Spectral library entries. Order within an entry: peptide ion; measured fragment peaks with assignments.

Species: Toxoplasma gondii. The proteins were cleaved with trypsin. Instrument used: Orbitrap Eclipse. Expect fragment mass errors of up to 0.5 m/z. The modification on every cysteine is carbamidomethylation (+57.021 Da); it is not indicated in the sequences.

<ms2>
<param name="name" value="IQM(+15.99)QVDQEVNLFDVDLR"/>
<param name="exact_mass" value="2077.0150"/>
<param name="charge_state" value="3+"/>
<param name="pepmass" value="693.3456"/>
<masses>120.1 136.1 175.1 183.1 200.2 214.1 228.2 242.2 244.1 258.1 276.2 288.3 289.2 294.5 356.1 366.3 373.2 374.4 375.3 389.3 403.2 404.3 430.3 472.3 486.4 490.4 494.9 495.9 502.4 503.3 517.3 588.4 599.4 600.3 616.4 617.4 618.4 619.4 731.5 732.4 748.4 764.5 765.5 766.5 790.5 791.5 859.5 860.5 877.6 878.6 879.6 971.5 974.6 975.6 988.5 989.6 991.7 992.6 993.6 1073.6 1087.7 1090.7 1091.7 1202.6</masses>
<heights>9 8 10 7 13 9 8 12 10 9 10 64 10 7 9 11 14 8 11 10 13 7 10 7 11 8 18 7 24 13 19 9 13 8 32 63 23 6 14 7 7 100 44 10 10 7 15 10 37 13 7 7 15 8 29 16 74 43 15 9 6 16 12 7</heights>
<assignment>"Imm-F" "" "y1" "" "" "" "" "b2" "" "" "" "y2" "" "" "" "" "" "" "" "b3" "y3" "" "" "" "" "" "b8++" "" "y4" "" "b4" "a5" "b5-NH3 or y5-H2O" "" "b5" "y5" "y5 isotope" "" "b6 or b12++" "" "" "y6" "y6 isotope" "" "" "" "b7" "" "y7" "y7 isotope" "" "b8-NH3" "" "" "b8" "b8 isotope" "y8" "y8 isotope" "" "y9-NH3" "b9" "y9" "y9 isotope" "y10-NH3"</assignment>
</ms2>
How sure: almost certain, 99%